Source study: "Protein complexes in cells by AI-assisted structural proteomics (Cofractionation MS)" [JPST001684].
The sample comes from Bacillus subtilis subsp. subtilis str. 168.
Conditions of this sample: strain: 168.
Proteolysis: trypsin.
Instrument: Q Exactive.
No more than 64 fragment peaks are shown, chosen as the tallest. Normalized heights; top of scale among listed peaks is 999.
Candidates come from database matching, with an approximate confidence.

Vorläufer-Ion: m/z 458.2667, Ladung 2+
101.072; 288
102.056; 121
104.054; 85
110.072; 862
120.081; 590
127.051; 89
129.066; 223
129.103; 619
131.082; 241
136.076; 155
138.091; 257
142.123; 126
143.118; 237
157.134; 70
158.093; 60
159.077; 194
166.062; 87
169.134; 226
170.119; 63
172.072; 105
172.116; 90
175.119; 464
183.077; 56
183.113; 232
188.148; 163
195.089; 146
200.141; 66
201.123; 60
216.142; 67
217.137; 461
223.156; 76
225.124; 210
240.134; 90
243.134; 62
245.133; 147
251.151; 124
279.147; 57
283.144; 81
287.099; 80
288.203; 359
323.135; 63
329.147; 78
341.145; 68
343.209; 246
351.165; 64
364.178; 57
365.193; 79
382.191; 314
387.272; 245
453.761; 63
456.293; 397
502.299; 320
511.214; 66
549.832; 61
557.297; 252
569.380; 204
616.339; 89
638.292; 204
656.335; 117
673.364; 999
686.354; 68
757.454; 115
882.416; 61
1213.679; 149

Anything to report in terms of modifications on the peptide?
No, none to report.

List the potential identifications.
SATSILPAR (almost certain, 99%)

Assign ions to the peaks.
131.082 → a2
158.093 → y1-NH3
159.077 → b2
175.119 → y1
329.147 → b4-H2O
343.209 → y3
456.293 → y4
569.380 → y5
757.454 → y7